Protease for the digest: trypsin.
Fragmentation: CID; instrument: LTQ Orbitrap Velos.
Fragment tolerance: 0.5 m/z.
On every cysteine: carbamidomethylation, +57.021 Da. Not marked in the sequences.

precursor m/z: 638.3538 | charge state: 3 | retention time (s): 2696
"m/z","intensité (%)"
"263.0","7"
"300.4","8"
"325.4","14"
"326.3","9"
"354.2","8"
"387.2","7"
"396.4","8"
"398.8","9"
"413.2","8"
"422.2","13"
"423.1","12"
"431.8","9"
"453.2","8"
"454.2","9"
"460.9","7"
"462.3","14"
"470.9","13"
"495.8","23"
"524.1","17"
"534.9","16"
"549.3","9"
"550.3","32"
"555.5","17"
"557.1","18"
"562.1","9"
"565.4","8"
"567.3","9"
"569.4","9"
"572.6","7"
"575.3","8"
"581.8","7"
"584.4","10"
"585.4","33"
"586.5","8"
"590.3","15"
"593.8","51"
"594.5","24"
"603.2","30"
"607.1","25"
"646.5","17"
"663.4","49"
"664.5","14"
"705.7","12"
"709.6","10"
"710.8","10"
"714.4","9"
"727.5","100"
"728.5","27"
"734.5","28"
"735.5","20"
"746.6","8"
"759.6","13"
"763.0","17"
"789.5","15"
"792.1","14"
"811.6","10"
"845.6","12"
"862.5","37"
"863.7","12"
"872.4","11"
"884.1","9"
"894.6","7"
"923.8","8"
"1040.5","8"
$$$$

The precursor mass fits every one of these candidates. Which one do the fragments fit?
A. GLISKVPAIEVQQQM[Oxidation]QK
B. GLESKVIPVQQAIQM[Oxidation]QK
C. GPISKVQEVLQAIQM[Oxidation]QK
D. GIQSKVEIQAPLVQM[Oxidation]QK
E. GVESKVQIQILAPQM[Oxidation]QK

It's B: GLESKVIPVQQAIQM[Oxidation]QK.

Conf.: almost certain, 99%
Assigned peaks:
422.2,y3
550.3,y4
663.4,y5
734.5,y6
862.5,y7
431.8,y7++
495.8,y8++
593.8,y10++
300.4,b3
387.2,b4
727.5,b7
923.8,b9
462.3,b9++
590.3,b11++
746.6,b14++
884.1,b16++
664.5,y5 iso1
728.5,b7 iso1
863.7,y7 iso1